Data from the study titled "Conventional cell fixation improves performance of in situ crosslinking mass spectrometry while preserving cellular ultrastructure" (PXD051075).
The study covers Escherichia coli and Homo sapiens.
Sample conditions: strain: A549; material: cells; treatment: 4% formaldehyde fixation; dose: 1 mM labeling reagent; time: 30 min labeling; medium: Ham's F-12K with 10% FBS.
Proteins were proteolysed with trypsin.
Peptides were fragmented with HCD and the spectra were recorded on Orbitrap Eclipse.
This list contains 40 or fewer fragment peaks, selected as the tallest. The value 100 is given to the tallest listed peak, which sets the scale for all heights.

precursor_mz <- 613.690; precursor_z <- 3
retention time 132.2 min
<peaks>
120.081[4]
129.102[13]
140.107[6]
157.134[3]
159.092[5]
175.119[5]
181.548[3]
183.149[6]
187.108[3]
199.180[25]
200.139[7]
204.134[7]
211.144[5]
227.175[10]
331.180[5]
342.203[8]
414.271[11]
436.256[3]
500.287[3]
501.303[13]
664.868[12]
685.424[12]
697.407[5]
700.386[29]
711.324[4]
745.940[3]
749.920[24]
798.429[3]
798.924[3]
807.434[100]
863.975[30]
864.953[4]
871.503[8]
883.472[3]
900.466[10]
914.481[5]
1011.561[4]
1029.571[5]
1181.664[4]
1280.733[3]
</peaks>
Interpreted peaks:
129.102	y1-H2O
501.303	y5
685.424	y6
414.271	y4
871.503	y7
200.139	b2
204.134	y2
1029.571	y9
697.407	b7
331.180	b3
159.092	imm(W)
1011.561	y9-H2O
1181.664	y11-H2O
187.108	y2-NH3
436.256	y7 2+
745.940	y14-H2O 2+
1280.733	y12-H2O
Assignment: AKMPIVGLGTWK[Propionyl]SPLGK
Probability: 90%
Other contenders: none
Molecular formula: C86H143N21O21S; Theoretical neutral mass: 1838.0488 Da; Backbone bonds with an ion: 9 of 16; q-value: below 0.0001; Protein: Aldo-keto reductase family 1 member B10 (AKR1B10, O60218); Position in protein: 11-27; Species: Homo sapiens